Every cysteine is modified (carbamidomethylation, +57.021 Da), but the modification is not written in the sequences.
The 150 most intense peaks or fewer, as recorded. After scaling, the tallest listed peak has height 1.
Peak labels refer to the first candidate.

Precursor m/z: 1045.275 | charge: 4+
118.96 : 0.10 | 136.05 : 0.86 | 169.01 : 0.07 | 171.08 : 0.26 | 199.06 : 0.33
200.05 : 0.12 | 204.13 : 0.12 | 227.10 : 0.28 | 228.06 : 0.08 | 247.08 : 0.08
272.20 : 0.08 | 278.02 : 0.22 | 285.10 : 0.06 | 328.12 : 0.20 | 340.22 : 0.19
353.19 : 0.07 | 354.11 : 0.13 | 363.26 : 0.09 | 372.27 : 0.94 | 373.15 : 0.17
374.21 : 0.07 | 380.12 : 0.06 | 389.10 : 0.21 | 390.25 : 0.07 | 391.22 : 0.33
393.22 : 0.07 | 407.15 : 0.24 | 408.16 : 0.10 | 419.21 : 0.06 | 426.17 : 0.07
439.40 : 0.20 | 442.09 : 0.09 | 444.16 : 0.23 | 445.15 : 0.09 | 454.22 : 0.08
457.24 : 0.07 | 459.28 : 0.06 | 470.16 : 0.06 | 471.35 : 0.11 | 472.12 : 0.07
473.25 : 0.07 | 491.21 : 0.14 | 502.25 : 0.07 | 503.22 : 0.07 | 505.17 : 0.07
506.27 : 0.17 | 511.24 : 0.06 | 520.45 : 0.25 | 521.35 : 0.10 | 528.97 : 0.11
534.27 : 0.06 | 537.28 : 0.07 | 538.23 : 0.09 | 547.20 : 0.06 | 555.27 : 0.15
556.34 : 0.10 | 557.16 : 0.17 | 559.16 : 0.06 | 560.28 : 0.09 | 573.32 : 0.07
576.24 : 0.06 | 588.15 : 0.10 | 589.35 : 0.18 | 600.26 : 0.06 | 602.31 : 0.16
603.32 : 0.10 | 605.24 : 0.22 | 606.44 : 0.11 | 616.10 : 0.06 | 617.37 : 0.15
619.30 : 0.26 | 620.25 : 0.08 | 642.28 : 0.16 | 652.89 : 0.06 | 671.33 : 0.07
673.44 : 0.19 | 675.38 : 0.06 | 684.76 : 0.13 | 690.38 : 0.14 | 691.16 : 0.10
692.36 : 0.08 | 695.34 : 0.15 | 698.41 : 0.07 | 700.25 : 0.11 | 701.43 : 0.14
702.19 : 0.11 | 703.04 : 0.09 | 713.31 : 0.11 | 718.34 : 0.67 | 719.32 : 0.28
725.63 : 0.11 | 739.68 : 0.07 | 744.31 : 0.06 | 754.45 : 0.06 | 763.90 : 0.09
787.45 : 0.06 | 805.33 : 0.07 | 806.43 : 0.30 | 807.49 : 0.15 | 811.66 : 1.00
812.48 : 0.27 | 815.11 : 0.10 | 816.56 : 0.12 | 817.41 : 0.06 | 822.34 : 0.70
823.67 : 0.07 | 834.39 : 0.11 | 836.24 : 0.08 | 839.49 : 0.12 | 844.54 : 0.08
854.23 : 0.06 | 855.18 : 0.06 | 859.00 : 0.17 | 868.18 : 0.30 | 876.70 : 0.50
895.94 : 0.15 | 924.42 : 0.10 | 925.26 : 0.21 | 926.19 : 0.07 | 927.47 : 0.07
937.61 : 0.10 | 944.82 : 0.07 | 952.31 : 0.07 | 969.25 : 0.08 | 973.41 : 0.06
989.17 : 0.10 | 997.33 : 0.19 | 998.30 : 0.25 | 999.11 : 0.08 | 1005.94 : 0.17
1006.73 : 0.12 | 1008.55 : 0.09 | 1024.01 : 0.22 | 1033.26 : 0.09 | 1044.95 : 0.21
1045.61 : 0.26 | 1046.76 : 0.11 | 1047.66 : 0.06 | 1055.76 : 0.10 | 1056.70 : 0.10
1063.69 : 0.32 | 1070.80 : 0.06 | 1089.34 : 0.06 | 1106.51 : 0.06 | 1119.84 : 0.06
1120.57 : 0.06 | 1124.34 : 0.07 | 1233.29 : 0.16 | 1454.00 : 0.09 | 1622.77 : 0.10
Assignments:
y2 +GK: 204.13
y4 +PA: 372.27
y5 +V: 471.35
y7 +SH: 695.34
y9 +LE: 937.61
y10 +A: 1008.55
y11++ +H: 573.32
y15++: 811.66
y16++ +I: 868.18
y18++ +YL: 1005.94
y20++ +LN: 1119.84
y22+++ +PE: 822.34
y23+++ +Y: 876.70
b2 +VV: 199.06
b3 +E: 328.12
b4 +Y: 491.21
b5 +N: 605.24
b6 +I: 718.34
y4-H2O: 354.11
y5-NH3: 454.22
y8-H2O: 806.43
b4-H2O: 473.25
b5-NH3: 588.15
b6-H2O: 700.25
b8-NH3: 927.47
a2: 171.08
Y immonium: 136.05
y4 isotope: 373.15
b5 isotope: 606.44
b6 isotope: 719.32
y8-H2O isotope: 807.49
Possible sequences:
#1 VVEYNIPEGCIGGYYPELNYLIPLEHHALESHVPAGK	99%
Theoretical neutral mass: 4177.0619 Da; Residues the ladder does not order: P7-Y14, P16-E17, L18-N19, Y20-L21, P23-H26, L29-E30, S31-H32, P34-A35, G36-K37

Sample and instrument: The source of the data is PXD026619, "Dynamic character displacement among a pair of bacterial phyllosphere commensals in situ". The study covers Rhizobium sp. Leaf68 and Sphingomonas sp. Leaf257. The proteins were cleaved with trypsin. Run on Orbitrap Fusion, fragmented with HCD. Fragment masses are of low resolution, good to about 0.5 m/z.